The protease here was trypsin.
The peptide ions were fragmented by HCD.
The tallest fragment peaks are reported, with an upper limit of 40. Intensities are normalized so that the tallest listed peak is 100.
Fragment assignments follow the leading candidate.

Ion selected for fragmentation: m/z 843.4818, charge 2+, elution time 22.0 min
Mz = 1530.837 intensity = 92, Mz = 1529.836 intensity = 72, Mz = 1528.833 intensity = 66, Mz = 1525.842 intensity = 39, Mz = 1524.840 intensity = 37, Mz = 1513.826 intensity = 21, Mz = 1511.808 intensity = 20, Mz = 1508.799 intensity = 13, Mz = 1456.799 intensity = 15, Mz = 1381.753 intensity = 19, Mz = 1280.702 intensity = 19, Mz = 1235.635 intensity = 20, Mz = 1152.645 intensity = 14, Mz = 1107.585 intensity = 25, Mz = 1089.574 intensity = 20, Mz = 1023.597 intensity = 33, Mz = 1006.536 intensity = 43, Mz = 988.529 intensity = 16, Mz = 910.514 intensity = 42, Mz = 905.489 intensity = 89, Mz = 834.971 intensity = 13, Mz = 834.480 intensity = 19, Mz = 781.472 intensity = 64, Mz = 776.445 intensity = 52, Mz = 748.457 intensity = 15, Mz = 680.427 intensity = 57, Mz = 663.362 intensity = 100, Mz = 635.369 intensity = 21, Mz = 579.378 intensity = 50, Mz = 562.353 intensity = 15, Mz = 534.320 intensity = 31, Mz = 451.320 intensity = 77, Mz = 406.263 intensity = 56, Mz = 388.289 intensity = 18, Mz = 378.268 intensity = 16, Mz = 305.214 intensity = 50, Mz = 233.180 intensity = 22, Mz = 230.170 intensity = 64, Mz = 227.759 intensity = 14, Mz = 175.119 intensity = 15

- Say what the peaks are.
  451.320 [y1 +K(tmtpro)]; 579.378 [y2 +Q]; 680.427 [y3 +T]; 781.472 [y4 +T]; 910.514 [y5 +E]; 1023.597 [y6 +L]; 1152.645 [y7 +E]; 1280.702 [y8 +Q]; 406.263 [b1 +(tmtpro)-T]; 534.320 [b2 +Q]; 663.362 [b3 +E]; 776.445 [b4 +L]; 905.489 [b5 +E]; 1006.536 [b6 +T]; 1107.585 [b7 +T]; 1235.635 [b8 +Q]; 562.353 [y2-17]; 988.529 [b6-18]; 1089.574 [b7-18]; 378.268 [a1]; 635.369 [a3]; 834.480 [prec-18^2]; 834.971 [prec-17^2]; 305.214 [intact tag]

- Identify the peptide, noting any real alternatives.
  (tmtpro)-TQELETTQK(tmtpro) [0.99]

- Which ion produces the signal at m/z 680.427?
  The annotation at m/z 680.427 is y3, which stands for the last 3 residues (TQK), charge 1+.

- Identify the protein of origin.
  Kinesin-like protein KIF11 (KIF11, P52732), residues 458 to 466.